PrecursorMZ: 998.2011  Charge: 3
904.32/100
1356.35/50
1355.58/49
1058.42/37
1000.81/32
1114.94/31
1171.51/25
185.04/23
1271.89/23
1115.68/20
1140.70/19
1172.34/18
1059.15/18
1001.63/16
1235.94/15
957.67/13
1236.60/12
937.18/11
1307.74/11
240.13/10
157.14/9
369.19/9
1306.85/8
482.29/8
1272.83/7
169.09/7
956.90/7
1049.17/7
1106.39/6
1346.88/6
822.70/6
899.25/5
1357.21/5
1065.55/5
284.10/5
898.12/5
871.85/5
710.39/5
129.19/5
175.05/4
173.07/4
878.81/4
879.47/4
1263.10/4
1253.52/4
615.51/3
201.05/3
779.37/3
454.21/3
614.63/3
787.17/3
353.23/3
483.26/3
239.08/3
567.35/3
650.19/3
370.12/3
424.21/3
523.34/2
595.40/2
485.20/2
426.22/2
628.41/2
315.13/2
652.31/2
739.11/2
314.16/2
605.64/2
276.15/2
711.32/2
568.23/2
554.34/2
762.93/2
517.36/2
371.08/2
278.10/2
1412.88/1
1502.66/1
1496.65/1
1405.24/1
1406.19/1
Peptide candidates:
1. ALVPAAELLDSGVISHELYQQLQRGER - high
Chemical formula: C131H214N38O42
Calculated mass: 2991.5778 Da
Precursor error: +1.2 ppm
Intensity explained: 38%
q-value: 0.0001
Residues the ladder does not order: A1-L2, S11-V13, S15-Q23, R24-E26
Identified fragments: y24++ at 1355.58, y18++ at 1058.42, y17++ at 1000.81, y19++ at 1114.94, y20++ at 1171.51, b2 at 185.04, y21++ at 1235.94, b13 at 1236.60, y25+++ at 937.18, b24-H2O++ at 1307.74, a2 or y1-H2O at 157.14, y23++ at 1306.85, y13++ at 822.70, b3 at 284.10, y1 at 175.05, a4 at 353.23, b6 at 523.34, y5-NH3 at 628.41, b7 at 652.31, y4 at 517.36

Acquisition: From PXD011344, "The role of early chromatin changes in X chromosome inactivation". Sample species: Mus musculus. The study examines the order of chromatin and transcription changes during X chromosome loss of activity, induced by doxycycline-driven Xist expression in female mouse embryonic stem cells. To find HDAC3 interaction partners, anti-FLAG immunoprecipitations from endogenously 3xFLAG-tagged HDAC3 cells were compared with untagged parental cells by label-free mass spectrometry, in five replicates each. Sample details: strain: TX1072 female embryonic stem cell line or derived clone; material: embryonic stem cell nuclear extract; extract: anti-FLAG immunoprecipitation, on-bead digest. Enzyme used for proteolysis: trypsin. Data were collected with HCD fragmentation on Orbitrap Fusion. MS2 resolution: low (0.5 m/z tolerance).